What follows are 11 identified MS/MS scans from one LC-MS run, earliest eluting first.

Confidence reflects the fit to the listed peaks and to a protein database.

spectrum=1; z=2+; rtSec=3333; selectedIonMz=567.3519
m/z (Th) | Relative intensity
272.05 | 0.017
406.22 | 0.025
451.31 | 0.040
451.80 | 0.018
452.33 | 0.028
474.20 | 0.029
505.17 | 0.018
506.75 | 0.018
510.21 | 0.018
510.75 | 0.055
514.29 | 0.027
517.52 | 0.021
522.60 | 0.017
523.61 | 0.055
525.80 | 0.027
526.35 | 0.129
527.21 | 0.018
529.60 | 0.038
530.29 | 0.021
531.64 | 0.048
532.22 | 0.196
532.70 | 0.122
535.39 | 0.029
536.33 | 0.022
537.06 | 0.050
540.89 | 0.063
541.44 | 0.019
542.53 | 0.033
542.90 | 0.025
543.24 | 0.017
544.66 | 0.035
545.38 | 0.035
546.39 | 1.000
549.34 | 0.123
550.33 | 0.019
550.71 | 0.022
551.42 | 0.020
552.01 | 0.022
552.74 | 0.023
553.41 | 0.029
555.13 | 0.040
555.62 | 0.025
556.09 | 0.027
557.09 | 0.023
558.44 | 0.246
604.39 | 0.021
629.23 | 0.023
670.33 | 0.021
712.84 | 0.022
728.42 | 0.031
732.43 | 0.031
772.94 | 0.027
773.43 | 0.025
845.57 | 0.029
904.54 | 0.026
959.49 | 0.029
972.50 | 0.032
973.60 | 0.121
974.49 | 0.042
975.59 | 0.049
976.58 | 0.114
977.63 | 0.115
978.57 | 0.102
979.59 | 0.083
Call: [+304.2071]-TVVGAIGGR [good, 90%]
Modifications: a TMTpro tag on the N-terminus
Share of listed intensity explained: 12%
Fragment annotation:
  530.29 y6
  629.23 y7
  728.42 y8
  406.22 b1
  604.39 b3
  732.43 b5
  845.57 b6
  959.49 b8
  558.44 precursor-H2O++

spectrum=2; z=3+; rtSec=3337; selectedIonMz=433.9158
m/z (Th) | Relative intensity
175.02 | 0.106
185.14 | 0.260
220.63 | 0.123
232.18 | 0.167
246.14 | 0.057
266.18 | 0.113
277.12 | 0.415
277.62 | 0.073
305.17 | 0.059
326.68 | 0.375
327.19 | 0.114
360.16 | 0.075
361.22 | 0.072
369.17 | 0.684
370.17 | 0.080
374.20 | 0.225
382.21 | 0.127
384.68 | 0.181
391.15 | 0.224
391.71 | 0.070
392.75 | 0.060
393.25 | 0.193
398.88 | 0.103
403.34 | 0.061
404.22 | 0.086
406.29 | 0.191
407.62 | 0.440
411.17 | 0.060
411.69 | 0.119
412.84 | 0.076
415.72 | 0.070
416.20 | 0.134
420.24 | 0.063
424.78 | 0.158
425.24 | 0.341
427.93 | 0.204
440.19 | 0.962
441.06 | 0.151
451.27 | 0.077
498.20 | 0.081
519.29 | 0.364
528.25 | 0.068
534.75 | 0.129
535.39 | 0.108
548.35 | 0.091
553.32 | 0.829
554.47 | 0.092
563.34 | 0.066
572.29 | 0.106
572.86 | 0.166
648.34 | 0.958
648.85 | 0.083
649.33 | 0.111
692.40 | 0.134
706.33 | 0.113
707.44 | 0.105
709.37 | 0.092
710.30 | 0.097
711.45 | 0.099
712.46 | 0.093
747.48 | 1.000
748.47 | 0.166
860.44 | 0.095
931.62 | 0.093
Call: [+304.2071]-VDEVLAHGR [firm, 99%]
Modifications: a TMTpro tag on the N-terminus
Share of listed intensity explained: 63%
Fragment annotation:
  175.02 y1
  232.18 y2
  369.17 y3
  440.19 y4
  220.63 y4++
  553.32 y5
  277.12 y5++
  326.68 y6++
  391.15 y7++
  404.22 b1
  519.29 b2
  648.34 b3
  747.48 b4
  374.20 b4++
  860.44 b5
  931.62 b6
  534.75 b7++
  563.34 b8++
  185.14 y3++ or y5+++
  427.93 precursor-H2O+++
  370.17 y3 M+1
  441.06 y4 M+1
  554.47 y5 M+1
  748.47 b4 M+1

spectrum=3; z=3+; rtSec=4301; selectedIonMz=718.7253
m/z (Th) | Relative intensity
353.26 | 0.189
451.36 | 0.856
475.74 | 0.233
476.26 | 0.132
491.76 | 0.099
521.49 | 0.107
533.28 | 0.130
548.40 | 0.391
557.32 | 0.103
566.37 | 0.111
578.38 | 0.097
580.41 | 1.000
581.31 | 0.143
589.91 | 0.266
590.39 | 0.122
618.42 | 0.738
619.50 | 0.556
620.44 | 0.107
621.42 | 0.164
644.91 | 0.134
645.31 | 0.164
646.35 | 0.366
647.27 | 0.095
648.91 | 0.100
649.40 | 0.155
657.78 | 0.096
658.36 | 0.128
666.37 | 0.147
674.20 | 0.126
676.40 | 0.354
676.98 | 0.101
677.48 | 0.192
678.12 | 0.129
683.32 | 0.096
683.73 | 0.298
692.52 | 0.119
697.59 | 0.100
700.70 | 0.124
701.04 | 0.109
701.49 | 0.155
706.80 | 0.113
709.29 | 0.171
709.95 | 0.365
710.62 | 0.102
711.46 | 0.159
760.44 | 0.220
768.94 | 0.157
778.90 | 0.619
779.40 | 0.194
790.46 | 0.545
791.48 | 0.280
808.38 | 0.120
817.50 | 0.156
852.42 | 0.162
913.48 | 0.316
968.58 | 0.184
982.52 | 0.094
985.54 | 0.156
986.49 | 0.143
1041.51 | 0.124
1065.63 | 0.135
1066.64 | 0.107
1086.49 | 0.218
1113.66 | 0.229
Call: [+304.2071]-AIEPPTSIQDSMEK[+304.2071] [good, 90%]
Modifications: a TMTpro tag on the N-terminus and a TMTpro tag on K14
Share of listed intensity explained: 38%
Fragment annotation:
  451.36 y1
  580.41 y2
  711.46 y3
  913.48 y5
  1041.51 y6
  768.94 y11++
  618.42 b3
  1113.66 b8
  557.32 b8++
  852.42 b13++
  548.40 b8-H2O++
  778.90 b12-H2O++
  590.39 a3
  621.42 y8++ or b9++
  581.31 y2 M+1

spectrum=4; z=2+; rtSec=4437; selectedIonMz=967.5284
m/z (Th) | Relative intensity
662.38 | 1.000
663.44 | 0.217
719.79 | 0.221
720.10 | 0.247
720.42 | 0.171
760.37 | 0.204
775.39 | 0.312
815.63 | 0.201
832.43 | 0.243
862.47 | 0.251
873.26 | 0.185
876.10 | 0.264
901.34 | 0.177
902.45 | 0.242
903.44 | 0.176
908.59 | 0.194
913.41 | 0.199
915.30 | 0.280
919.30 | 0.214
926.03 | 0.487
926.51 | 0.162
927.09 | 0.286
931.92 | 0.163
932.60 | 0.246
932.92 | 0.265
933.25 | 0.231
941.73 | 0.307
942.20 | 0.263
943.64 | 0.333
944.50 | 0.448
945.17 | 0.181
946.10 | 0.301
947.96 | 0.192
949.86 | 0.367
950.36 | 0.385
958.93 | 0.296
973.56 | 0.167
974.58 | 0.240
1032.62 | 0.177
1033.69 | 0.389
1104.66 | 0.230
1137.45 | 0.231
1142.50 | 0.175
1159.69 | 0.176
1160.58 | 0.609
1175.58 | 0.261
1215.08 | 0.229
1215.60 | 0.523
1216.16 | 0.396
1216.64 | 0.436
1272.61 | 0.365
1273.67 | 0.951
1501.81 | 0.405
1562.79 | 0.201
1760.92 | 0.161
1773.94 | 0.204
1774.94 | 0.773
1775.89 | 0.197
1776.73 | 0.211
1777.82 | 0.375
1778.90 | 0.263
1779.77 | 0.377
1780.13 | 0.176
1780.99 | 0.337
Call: [+304.2071]-ELDLSVAAAGNTDVVR [good, 90%]
Modifications: a TMTpro tag on the N-terminus
Share of listed intensity explained: 20%
Fragment annotation:
  760.37 y7
  902.45 y9
  973.56 y10
  1159.69 y12
  1272.61 y13
  662.38 b3
  775.39 b4
  862.47 b5
  1032.62 b7
  1142.50 y12-NH3
  943.64 b6-H2O
  663.44 b3 M+1
  903.44 y9 M+1

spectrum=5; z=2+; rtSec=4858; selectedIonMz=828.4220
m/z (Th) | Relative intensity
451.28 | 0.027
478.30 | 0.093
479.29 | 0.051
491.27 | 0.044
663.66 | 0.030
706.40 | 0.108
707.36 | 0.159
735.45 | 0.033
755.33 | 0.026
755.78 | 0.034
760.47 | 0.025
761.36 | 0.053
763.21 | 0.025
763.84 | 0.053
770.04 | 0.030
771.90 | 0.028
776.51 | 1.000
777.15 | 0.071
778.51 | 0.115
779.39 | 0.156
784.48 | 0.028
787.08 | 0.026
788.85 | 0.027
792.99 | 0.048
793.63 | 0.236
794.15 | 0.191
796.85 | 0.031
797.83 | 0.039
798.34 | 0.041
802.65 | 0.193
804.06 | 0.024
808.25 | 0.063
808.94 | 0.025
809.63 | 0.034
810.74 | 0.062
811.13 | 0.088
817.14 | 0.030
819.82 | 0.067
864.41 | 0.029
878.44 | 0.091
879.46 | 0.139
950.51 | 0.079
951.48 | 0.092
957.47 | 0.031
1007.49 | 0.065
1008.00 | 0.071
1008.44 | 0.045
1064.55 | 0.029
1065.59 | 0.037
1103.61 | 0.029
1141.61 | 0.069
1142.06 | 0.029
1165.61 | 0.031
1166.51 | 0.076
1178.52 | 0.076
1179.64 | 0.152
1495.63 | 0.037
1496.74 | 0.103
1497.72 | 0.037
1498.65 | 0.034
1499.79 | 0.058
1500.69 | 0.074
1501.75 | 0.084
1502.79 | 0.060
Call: [+304.2071]-WTADGDLDFVGR [good, 90%]
Modifications: a TMTpro tag on the N-terminus
Share of listed intensity explained: 14%
Fragment annotation:
  478.30 y4
  706.40 y6
  878.44 y8
  1064.55 y10
  1165.61 y11
  491.27 b1
  778.51 b4
  950.51 b6
  1178.52 b8
  760.47 b4-H2O

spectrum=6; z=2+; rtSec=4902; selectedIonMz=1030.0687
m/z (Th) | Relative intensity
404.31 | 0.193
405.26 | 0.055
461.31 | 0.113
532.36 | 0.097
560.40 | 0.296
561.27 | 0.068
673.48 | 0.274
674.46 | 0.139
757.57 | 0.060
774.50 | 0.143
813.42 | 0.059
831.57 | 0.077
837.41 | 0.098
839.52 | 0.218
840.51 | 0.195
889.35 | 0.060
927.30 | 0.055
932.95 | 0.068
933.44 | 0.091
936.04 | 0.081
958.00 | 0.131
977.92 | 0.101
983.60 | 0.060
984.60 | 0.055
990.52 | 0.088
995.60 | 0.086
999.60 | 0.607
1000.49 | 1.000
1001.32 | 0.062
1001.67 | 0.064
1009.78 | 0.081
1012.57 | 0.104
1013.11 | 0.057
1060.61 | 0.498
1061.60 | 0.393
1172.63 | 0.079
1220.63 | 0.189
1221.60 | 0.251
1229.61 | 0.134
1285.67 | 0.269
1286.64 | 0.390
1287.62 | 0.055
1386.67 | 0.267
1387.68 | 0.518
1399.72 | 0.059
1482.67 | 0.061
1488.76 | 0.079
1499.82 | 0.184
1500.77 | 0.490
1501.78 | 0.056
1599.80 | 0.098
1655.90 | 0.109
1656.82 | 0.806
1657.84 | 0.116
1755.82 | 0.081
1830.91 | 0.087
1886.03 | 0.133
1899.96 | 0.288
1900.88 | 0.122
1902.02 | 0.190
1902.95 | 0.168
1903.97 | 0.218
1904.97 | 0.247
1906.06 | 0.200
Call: [+304.2071]-VGVLTGGGDC[+57.0215]PGLNAVIR [good, 90%]
Modifications: a TMTpro tag on the N-terminus and carbamidomethylation on C10
Share of listed intensity explained: 37%
Fragment annotation:
  839.52 y8
  999.60 y9
  1285.67 y13
  1386.67 y14
  1499.82 y15
  1655.90 y17
  404.31 b1
  461.31 b2
  560.40 b3
  673.48 b4
  774.50 b5
  831.57 b6
  1060.61 b9
  1220.63 b10
  1482.67 y15-NH3
  757.57 b5-NH3
  813.42 b6-H2O
  532.36 a3
  405.26 b1 M+1
  561.27 b3 M+1
  674.46 b4 M+1
  1061.60 b9 M+1

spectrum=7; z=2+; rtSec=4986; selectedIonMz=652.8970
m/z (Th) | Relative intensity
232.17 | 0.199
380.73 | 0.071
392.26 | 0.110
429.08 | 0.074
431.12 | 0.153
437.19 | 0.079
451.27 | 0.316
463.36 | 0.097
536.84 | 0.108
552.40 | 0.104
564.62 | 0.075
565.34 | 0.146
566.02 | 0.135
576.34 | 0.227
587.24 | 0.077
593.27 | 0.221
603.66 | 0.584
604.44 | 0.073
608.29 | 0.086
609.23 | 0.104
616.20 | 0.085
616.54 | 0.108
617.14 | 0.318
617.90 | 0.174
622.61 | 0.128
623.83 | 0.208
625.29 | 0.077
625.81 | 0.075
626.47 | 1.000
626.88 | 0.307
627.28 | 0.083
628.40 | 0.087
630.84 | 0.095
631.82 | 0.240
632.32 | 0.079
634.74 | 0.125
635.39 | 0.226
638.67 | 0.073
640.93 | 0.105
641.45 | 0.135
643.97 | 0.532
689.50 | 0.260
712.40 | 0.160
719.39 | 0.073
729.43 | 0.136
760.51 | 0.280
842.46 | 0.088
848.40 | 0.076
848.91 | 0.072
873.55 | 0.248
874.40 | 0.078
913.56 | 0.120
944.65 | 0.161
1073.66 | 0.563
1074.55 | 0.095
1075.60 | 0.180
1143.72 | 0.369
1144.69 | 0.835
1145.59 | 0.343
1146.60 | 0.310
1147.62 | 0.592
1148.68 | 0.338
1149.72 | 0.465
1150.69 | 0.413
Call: [+304.2071]-SALLALAEGR [firm, 99%]
Modifications: a TMTpro tag on the N-terminus
Share of listed intensity explained: 25%
Fragment annotation:
  232.17 y2
  729.43 y7
  842.46 y8
  913.56 y9
  392.26 b1
  463.36 b2
  576.34 b3
  689.50 b4
  760.51 b5
  873.55 b6
  944.65 b7
  1073.66 b8
  712.40 y7-NH3
  643.97 precursor-H2O++
  874.40 b6 M+1
  1074.55 b8 M+1

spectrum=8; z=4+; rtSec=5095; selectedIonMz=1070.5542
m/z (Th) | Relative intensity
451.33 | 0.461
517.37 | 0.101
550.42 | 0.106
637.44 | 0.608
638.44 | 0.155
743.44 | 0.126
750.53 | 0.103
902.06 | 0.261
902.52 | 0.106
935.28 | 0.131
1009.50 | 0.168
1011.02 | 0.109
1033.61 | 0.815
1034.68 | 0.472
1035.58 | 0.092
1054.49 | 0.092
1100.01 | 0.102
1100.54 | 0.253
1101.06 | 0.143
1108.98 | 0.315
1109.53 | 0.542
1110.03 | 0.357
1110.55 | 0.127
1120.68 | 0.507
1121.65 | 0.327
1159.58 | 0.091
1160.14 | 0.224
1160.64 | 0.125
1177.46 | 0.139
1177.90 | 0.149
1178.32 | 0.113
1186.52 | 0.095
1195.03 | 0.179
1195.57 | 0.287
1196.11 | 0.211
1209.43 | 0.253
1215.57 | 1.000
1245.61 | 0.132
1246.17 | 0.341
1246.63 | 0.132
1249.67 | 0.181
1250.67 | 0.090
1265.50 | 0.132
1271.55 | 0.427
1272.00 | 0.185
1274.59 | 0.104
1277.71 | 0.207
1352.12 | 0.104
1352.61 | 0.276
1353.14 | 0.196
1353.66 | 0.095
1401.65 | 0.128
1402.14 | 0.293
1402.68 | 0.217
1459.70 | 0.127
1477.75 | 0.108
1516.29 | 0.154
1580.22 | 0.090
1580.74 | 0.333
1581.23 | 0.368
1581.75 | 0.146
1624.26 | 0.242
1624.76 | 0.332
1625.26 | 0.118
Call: [+304.2071]-DVVLTAAHC[+57.0215]VDGSGDNTSITATGGVVDLESPDAISVK[+304.2071] [good, 90%]
Modifications: a TMTpro tag on the N-terminus, carbamidomethylation on C9 and a TMTpro tag on K37
Share of listed intensity explained: 46%
Fragment annotation:
  451.33 y1
  550.42 y2
  637.44 y3
  750.53 y4
  1033.61 y7
  517.37 y7++
  1120.68 y8
  1249.67 y9
  1477.75 y11
  1271.55 b9
  743.44 b11++
  1109.53 b19++
  1159.58 b20++
  1195.57 b21++
  1245.61 b22++
  1274.59 b23++
  1352.12 b25++
  1402.14 b26++
  1580.74 b29++
  1624.26 b30++
  1100.01 b19-H2O++
  638.44 y3 M+1
  1034.68 y7 M+1
  1121.65 y8 M+1
  1250.67 y9 M+1

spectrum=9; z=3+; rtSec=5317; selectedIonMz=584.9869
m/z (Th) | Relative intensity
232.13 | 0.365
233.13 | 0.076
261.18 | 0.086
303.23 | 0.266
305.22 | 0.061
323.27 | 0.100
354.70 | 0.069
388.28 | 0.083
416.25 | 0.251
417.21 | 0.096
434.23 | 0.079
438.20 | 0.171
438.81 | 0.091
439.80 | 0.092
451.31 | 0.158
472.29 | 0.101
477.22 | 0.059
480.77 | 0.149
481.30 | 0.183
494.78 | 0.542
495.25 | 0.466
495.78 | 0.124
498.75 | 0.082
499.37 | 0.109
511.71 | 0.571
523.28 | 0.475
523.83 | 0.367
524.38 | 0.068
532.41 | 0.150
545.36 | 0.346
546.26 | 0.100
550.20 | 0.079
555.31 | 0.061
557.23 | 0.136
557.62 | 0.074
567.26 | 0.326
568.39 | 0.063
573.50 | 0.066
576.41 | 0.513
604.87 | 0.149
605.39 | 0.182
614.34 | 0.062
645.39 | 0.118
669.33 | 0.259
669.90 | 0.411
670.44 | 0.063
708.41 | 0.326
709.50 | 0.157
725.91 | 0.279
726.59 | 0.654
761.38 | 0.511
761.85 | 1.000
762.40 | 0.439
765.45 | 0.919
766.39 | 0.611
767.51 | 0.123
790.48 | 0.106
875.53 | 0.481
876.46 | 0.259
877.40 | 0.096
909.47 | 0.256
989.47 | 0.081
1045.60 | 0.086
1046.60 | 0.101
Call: [+304.2071]-QVLDDIGYELAGR [firm, 99%]
Modifications: a TMTpro tag on the N-terminus
Share of listed intensity explained: 45%
Fragment annotation:
  232.13 y2
  303.23 y3
  416.25 y4
  545.36 y5
  708.41 y6
  354.70 y6++
  765.45 y7
  439.80 y8++
  532.41 b2
  645.39 b3
  875.53 b5
  494.78 b6++
  1045.60 b7
  523.28 b7++
  604.87 b8++
  669.33 b9++
  725.91 b10++
  761.85 b11++
  417.21 y4 M+1
  546.26 y5 M+1
  709.50 y6 M+1
  876.46 b5 M+1

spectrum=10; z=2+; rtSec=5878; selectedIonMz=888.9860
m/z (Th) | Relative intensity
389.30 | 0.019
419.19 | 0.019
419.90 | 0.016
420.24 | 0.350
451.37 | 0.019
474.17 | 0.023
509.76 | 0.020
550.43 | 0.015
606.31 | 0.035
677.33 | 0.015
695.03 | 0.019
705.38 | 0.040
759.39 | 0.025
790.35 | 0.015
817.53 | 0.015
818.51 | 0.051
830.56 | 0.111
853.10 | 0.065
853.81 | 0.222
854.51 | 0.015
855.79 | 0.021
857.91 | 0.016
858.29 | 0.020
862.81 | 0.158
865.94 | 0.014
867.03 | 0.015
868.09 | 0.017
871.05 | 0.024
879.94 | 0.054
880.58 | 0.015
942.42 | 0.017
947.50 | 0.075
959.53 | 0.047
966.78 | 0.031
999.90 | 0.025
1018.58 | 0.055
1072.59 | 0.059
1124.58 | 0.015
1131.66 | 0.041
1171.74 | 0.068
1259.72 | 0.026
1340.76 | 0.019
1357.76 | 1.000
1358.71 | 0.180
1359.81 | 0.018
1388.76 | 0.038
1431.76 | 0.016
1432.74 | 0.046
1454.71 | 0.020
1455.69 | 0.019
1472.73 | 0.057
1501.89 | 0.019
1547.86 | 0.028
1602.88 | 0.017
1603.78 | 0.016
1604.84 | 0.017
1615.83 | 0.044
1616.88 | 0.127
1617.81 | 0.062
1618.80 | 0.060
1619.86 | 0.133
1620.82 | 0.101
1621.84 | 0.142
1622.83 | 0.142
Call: [+304.2071]-DGEVLEALQELTR [firm, 99%]
Modifications: a TMTpro tag on the N-terminus
Share of listed intensity explained: 54%
Fragment annotation:
  389.30 y3
  759.39 y6
  830.56 y7
  959.53 y8
  1072.59 y9
  1171.74 y10
  1357.76 y12
  420.24 b1
  606.31 b3
  705.38 b4
  818.51 b5
  947.50 b6
  1018.58 b7
  1131.66 b8
  1259.72 b9
  1388.76 b10
  1602.88 b12
  879.94 precursor-H2O++
  1358.71 y12 M+1
  1603.78 b12 M+1

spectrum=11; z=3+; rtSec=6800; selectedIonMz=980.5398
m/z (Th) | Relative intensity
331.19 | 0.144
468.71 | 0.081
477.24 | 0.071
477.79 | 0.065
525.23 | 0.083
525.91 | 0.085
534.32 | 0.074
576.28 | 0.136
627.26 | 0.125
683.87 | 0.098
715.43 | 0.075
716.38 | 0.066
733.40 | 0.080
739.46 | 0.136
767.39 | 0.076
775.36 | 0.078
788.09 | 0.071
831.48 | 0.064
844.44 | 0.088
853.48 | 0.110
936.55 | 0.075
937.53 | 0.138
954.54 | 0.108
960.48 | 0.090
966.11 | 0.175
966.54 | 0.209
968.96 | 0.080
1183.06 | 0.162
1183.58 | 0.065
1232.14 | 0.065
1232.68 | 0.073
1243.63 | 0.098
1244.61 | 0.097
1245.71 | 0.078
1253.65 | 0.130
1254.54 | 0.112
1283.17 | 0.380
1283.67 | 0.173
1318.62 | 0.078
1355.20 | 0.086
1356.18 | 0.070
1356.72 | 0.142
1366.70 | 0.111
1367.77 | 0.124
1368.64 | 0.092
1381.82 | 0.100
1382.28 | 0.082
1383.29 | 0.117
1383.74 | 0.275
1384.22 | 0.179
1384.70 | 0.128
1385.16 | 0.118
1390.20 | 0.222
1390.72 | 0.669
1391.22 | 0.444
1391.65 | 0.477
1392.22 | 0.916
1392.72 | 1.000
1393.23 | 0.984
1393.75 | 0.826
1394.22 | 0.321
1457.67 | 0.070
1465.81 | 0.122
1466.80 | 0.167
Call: [+304.2071]-ATVYNTLGELVTLGEVLEVSTDRR [firm, 99%]
Modifications: a TMTpro tag on the N-terminus
Share of listed intensity explained: 24%
Fragment annotation:
  331.19 y2
  733.40 y6
  1183.06 y21++
  1232.14 y22++
  1283.17 y23++
  477.24 b2
  576.28 b3
  739.46 b4
  853.48 b5
  954.54 b6
  477.79 b6++
  534.32 b7++
  1253.65 b9
  1366.70 b10
  1465.81 b11
  1383.74 b23++
  715.43 y6-H2O
  1243.63 y11-NH3
  1356.72 y12-NH3
  1457.67 y13-NH3
  936.55 b6-H2O
  831.48 b13-H2O++
  844.44 y7-H2O or y15++
  1254.54 b9 M+1

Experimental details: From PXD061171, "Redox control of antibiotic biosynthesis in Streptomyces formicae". Origin (species): Streptomyces formicae. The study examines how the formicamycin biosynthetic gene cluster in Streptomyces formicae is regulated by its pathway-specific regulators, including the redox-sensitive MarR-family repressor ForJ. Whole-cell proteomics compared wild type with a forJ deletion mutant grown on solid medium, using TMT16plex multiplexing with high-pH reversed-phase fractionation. Experimental condition: material: whole-cell biomass; medium: SFM agar; time: 5 days growth. Cleaved with trypsin. The fragmentation method was CID, and the measurements were made on Orbitrap Eclipse. The fragment scans are low resolution (about ±0.5 m/z).